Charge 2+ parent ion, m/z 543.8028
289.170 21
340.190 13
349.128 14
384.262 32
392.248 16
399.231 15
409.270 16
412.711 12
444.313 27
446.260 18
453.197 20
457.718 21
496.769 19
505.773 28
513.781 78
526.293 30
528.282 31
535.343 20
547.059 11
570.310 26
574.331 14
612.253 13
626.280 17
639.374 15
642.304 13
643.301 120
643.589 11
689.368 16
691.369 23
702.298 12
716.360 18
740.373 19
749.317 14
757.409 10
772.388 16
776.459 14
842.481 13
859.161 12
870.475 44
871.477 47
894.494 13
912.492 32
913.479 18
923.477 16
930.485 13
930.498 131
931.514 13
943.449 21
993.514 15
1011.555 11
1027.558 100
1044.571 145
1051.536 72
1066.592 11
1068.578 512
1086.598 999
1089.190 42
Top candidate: RLEEDLRR (0.90)
Modifications: none
Calculated monoisotopic mass: 1085.5942 Da
Mass error: -2.9 ppm
Bonds covered: 5 of 7
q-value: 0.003
From protein: Tektin-2 (Tekt2, Q922G7)
Protein positions: 299-306
Neutral mass: 1085.591 Da
Order not shown by the fragments: L2-E3, L6-R7
Peak annotations:
y3: 444.313
y7: 930.498
b3: 399.231
b4: 528.282
b5: 643.301
b7: 912.492
y7-17: 913.479
b5-17: 626.280
b7-18: 894.494
prec: 1086.598

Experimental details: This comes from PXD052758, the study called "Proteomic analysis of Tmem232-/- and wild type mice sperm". The origin of the sample is Mus musculus. The sample: material: sperm from caudal epididymis; time: 8 weeks old; multiplexed genotypes: Tmem232 knockout and wild type. The digest was prepared with trypsin. Which instrument? timsTOF Pro. Charge deconvolution was applied to those fragments whose charge was readable.